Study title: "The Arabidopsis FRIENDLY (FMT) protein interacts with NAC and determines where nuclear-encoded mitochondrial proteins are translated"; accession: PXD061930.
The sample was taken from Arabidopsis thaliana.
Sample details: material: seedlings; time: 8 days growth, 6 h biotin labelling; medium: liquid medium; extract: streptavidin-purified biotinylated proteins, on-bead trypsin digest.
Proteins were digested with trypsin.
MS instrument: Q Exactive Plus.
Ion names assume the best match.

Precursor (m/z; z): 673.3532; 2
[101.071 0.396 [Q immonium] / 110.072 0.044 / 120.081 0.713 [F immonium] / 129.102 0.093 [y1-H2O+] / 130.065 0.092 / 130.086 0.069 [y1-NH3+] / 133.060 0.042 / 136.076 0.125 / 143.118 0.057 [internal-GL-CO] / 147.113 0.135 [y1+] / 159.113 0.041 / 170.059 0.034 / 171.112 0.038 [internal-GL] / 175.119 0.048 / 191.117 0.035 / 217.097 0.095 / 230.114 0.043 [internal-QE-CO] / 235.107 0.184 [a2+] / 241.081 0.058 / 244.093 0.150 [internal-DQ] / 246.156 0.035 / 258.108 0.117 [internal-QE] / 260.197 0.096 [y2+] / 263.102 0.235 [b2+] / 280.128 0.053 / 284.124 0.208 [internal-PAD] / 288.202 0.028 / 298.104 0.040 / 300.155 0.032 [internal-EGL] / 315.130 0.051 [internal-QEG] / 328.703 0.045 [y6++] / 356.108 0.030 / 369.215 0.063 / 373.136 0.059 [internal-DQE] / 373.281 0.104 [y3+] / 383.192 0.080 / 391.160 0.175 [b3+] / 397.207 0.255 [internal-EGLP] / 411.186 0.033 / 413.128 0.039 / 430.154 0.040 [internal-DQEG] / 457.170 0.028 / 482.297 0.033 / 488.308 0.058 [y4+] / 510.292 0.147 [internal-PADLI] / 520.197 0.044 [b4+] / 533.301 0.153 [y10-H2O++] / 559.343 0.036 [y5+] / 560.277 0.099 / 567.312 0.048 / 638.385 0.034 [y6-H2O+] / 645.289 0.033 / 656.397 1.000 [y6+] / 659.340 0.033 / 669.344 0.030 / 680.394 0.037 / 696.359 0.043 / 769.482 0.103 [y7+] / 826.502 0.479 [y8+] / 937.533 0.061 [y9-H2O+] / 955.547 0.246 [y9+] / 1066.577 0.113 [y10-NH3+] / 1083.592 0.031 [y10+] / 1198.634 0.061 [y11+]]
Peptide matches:
1) FDQEGLPADLIK	almost certain, 99%
Monoisotopic mass: 1344.6925 Da; Error: -0.5 ppm; Observed mass: 1344.692 Da